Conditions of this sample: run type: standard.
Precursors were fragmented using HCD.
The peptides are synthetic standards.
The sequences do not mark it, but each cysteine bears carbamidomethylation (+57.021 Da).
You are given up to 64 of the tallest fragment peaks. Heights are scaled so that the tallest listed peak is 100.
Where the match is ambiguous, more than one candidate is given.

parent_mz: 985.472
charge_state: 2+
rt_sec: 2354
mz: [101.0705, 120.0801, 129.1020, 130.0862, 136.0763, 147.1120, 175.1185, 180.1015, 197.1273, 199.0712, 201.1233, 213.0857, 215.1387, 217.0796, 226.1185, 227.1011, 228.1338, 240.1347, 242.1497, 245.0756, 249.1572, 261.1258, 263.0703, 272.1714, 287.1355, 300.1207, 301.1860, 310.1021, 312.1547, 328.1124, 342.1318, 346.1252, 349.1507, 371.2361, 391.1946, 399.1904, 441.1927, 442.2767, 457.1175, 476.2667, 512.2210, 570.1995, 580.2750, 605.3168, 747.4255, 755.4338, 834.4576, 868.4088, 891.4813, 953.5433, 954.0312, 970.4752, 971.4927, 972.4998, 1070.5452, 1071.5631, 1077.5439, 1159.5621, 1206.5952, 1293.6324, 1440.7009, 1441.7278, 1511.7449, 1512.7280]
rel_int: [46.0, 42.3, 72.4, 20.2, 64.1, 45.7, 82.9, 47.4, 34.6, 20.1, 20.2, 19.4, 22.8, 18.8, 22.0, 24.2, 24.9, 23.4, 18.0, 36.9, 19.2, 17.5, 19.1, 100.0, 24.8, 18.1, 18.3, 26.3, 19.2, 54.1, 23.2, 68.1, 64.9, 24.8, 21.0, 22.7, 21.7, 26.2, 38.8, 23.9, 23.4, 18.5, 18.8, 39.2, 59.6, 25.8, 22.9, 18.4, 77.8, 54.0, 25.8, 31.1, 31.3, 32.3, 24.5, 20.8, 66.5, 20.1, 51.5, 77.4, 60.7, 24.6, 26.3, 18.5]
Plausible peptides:
#1 EDTLAFSEWGSPHAAVPR (0.99)
Formula: C88H128N24O28; Calculated mass: 1968.9330 Da; Measured neutral mass: 1968.929 Da; Order taken from the database: E1-D2, P12-A14
Ion assignments: 120.08 Imm-F | 175.12 y1 | 197.13 internal-VP | 215.14 internal-TL | 217.08 a2 | 242.15 internal-AAV | 245.08 b2 | 272.17 y2 | 328.11 b3-H2O | 346.13 b3 | 371.24 y3 | 441.19 b4-H2O | 442.28 y4 | 747.43 y7 | 834.46 y8 | 891.48 y9 | 1077.54 y10 | 1206.60 y11 | 1293.63 y12 | 1440.70 y13 | 1511.74 y14